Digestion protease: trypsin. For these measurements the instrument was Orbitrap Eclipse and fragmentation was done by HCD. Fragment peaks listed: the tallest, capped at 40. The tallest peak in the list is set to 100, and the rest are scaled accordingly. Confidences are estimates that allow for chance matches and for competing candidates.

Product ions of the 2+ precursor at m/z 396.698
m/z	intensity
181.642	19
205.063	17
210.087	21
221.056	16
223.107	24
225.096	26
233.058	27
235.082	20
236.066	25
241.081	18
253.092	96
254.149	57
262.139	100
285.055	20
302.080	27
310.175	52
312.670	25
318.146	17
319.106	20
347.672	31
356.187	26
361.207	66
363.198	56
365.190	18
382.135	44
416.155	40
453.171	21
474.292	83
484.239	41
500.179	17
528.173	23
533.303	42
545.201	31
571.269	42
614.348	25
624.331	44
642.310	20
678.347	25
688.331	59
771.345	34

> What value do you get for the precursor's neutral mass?
791.381 Da, calculated as (m/z − 1.00728) × 2.

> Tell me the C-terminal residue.
K = lysine.

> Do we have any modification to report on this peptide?
Yes. Modification entry: oxidation on M3.

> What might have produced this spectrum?
NGM(ox)IVDK [very likely]

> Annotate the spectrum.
{"y2": 262.139, "y4": 474.292, "y3": 361.207, "b3-NH3": 302.080, "y6-CH4SO": 614.348, "y6": 678.347, "b3": 319.106, "internal GM(ox)I": 318.146}
Another precursor seems to contribute: YDHEASSSYK (3+, m/z 396.17): y2 310.175, b3 416.155, y4 484.239, b4 545.201, y5 571.269, y6 642.310, y7 771.345